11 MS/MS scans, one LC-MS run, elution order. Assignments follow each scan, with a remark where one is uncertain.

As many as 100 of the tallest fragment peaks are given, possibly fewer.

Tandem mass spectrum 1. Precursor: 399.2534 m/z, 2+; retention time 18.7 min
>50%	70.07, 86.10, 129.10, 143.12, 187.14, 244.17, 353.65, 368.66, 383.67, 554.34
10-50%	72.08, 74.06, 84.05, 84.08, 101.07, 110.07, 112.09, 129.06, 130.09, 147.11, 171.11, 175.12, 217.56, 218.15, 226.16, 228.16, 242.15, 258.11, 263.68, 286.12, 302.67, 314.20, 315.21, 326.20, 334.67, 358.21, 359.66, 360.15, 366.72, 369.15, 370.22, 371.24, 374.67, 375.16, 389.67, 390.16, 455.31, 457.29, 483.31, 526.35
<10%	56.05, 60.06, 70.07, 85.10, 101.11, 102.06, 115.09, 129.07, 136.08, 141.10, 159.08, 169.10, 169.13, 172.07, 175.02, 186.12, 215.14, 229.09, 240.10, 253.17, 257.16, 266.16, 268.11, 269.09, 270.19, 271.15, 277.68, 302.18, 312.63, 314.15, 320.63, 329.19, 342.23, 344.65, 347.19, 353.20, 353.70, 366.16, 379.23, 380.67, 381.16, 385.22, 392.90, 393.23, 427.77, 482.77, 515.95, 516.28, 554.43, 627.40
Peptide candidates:
  GGRVIAPK, 75%
Explained peaks:
- y2, 244.17
- b6, 554.34
- imm(P), 70.07
- y1-H2O, 129.10
- imm(L/I), 86.10
- imm(K-NH3), 84.08
- y1, 147.11
- y2-H2O, 226.16
- a6, 526.35
- b5, 483.31
- y1-NH3, 130.09
- imm(V), 72.08
- b7++, 326.20
- y3, 315.21
- a5, 455.31
- b4, 370.22
- imm(R-NH3), 112.09
- b3, 271.15
- y6++, 342.23
- b6++, 277.68
- imm(K), 101.11
- b4-NH3, 353.20

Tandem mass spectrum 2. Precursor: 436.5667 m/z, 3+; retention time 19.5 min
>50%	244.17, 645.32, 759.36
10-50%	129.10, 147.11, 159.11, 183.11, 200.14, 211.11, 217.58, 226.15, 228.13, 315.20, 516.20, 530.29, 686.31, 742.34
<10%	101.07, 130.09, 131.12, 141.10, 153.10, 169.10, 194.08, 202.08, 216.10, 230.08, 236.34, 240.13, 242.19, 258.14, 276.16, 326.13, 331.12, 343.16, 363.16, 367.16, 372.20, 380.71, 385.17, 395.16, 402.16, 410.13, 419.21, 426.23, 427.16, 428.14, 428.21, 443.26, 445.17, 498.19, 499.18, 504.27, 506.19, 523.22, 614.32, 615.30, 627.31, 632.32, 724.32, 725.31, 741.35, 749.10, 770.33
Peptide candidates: no peptide assigned
Several fragments fit a peptide of similar m/z: LNDSQAPK, charge 2, m/z 436.73; its peaks: y1 147.11, b2 228.13, y2 244.17, y3 315.20, b3 343.16, y4 443.26, y5 530.29, y6 645.32, y7 759.36

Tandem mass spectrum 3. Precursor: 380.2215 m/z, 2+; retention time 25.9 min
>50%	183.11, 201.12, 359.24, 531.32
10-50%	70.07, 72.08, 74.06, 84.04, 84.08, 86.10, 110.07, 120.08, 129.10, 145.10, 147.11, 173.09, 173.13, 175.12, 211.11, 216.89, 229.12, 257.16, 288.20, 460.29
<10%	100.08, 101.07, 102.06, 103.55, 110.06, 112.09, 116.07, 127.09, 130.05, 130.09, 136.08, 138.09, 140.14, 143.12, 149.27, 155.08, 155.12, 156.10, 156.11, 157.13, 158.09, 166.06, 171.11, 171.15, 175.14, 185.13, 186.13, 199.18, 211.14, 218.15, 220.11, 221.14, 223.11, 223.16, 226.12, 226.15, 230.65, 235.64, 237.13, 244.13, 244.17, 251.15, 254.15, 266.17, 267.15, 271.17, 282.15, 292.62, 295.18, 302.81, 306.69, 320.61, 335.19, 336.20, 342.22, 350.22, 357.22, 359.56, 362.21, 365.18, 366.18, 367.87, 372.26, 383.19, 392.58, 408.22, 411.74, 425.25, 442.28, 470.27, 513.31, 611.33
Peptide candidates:
  EVATAIR, 80%
Explained peaks:
- a2, 201.12
- y5, 531.32
- y3, 359.24
- y4, 460.29
- y1, 175.12
- imm(L/I), 86.10
- imm(V), 72.08
- y2, 288.20
- internal AT, 173.09
- internal AT-CO, 145.10
- b2-H2O, 211.11
- y5-H2O++, 257.16
- b2, 229.12
- imm(T), 74.06
- imm(E-H2O), 84.04
- y5-H2O, 513.31
- y4++, 230.65
- internal ATA-H2O, 226.12
- a1, 102.06
- y2-NH3, 271.17
- b3-H2O, 282.15
- internal AT-H2O, 155.08
- internal AI-CO, 157.13
- internal VA-CO, 143.12
- y1-NH3, 158.09
- y3-NH3, 342.22
- y6-H2O++, 306.69
- internal ATAI, 357.22
- y4-H2O, 442.28
- b4-H2O, 383.19
- internal ATA, 244.13
- imm(R-NH3), 112.09
- y5++, 266.17
- internal AI, 185.13
- internal VA, 171.11

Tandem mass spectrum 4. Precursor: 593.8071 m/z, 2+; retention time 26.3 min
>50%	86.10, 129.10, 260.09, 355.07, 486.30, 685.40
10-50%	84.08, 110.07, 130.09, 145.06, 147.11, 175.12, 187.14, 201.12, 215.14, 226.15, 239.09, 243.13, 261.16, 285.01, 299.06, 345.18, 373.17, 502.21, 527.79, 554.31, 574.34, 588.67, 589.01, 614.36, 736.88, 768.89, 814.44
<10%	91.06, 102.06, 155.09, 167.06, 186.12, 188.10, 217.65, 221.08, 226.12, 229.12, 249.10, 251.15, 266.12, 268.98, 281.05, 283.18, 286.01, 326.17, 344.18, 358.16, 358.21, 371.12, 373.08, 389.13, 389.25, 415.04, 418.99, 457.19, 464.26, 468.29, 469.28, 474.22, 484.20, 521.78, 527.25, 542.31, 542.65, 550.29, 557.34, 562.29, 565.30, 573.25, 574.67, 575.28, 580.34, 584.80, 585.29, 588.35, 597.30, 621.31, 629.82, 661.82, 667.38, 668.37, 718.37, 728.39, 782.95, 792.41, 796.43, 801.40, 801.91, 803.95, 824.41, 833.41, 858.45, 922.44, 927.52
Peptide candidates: no peptide assigned

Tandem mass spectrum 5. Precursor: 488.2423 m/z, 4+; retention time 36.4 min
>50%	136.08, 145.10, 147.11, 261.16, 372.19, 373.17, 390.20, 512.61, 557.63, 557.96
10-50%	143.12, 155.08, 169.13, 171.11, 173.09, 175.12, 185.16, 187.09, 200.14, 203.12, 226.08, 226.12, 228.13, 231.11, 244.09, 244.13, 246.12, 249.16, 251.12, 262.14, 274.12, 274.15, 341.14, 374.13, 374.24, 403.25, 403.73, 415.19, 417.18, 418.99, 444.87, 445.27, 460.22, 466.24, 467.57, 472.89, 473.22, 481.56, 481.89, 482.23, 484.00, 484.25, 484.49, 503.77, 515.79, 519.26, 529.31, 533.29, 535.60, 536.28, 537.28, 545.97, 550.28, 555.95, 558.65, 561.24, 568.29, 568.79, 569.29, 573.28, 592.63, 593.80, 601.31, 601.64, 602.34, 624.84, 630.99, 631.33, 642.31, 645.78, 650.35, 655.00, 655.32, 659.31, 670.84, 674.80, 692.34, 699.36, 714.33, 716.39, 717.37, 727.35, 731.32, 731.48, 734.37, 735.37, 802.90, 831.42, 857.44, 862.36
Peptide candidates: unknown

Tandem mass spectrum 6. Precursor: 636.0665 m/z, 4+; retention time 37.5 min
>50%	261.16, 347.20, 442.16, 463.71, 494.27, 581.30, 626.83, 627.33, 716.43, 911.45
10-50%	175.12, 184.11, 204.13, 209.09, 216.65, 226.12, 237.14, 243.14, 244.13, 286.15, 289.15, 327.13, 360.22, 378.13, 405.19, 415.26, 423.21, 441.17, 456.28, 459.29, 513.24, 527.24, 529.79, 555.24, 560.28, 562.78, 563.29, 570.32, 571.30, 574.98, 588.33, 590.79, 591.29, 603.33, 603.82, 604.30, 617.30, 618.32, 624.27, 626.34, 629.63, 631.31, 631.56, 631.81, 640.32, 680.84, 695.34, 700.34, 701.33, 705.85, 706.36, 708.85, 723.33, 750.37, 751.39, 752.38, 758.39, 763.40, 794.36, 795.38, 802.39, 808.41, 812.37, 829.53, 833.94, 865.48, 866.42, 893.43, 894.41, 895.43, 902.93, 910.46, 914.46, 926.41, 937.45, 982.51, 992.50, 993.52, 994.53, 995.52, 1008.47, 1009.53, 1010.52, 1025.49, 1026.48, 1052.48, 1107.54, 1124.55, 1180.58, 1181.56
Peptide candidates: none found
Several fragments fit a peptide of similar m/z: ERHPGSFDVVHVKDANGNSFATR, charge 4, m/z 635.81; its peaks: y1 175.12, b2 286.15, y3 347.20, b3 423.21, y4 494.27, y5 581.30, y6 695.34, b8 926.41, y9 937.45, y10 1052.48, b10 1124.55

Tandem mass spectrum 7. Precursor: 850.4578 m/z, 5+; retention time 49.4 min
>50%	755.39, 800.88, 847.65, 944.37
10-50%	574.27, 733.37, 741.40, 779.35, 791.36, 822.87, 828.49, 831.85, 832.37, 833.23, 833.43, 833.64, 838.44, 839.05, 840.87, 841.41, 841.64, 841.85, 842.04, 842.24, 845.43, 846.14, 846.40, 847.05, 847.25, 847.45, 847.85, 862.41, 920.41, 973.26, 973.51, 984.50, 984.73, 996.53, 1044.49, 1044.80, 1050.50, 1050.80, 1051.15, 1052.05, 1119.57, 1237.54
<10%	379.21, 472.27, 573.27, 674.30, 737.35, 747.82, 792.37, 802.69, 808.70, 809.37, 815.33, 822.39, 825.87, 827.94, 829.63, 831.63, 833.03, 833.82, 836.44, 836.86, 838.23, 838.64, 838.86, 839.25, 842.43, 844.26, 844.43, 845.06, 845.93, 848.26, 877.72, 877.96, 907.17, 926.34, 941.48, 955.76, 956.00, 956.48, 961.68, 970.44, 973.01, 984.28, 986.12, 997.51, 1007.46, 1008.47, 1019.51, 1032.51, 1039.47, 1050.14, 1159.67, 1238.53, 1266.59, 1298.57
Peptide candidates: unknown

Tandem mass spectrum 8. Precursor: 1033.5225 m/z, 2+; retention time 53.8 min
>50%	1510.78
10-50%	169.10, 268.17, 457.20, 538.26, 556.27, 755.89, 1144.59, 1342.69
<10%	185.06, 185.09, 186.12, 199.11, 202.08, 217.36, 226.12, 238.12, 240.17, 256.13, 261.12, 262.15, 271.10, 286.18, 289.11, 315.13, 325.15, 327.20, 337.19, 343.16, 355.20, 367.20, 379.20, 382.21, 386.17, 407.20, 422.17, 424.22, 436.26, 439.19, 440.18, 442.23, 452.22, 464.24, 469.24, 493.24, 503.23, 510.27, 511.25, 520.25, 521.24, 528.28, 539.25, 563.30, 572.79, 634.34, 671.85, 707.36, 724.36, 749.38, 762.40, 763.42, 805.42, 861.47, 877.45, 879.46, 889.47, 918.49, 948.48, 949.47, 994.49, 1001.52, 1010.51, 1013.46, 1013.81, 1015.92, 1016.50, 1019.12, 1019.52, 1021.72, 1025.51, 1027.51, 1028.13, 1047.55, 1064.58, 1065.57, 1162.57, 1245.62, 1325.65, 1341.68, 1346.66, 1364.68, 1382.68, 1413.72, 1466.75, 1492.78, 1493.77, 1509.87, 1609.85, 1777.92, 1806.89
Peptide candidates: unidentified

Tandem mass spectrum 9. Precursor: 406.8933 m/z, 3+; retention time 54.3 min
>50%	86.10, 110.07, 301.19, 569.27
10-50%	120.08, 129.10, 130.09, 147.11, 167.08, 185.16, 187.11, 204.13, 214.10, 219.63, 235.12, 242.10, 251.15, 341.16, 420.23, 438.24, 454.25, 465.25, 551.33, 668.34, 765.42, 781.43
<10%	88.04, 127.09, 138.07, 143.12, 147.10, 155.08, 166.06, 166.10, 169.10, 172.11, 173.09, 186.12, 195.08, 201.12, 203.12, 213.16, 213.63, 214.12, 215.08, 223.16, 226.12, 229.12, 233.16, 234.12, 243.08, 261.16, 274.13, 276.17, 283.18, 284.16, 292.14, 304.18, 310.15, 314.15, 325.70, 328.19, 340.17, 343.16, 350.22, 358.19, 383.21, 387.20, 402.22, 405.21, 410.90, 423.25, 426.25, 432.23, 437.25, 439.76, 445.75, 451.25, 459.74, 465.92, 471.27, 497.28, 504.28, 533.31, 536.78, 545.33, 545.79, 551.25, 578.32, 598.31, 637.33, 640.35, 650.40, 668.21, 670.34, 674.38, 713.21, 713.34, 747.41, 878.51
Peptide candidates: not identified

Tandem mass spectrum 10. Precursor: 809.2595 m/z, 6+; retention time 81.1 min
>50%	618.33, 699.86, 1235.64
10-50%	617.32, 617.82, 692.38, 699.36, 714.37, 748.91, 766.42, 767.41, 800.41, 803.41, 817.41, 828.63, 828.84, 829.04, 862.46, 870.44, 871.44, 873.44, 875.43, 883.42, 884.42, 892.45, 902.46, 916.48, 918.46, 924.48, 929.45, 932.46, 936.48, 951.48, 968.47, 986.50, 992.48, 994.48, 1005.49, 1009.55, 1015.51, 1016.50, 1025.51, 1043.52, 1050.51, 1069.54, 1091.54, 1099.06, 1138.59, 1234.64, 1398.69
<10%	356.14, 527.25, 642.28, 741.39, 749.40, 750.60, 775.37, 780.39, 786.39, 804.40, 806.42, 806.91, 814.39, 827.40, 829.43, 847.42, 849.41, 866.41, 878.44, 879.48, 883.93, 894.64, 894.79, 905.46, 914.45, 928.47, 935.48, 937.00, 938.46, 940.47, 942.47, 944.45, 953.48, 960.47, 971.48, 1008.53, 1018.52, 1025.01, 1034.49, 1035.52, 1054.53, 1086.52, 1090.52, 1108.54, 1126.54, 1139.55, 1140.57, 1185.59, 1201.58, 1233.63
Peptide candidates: not identified

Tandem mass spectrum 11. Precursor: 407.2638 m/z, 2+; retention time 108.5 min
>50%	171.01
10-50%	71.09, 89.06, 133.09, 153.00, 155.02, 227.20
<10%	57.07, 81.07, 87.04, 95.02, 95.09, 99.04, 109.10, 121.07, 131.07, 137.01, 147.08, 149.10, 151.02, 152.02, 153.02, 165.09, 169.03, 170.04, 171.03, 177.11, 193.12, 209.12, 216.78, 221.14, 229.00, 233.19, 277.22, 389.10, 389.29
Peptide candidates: no confident match

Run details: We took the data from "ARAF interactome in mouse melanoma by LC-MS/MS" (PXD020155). The sample is from Mus musculus. Sample details: strain: NRAS-mutated mouse melanoma cells; material: cultured melanoma cells; medium: HAM F-12 with 10% fetal bovine serum; extract: anti-ARAF immunoprecipitation, on-bead tryptic digest. Peptides were produced with trypsin as the protease. Peptides were fragmented with HCD and the spectra were recorded on Q Exactive HF-X.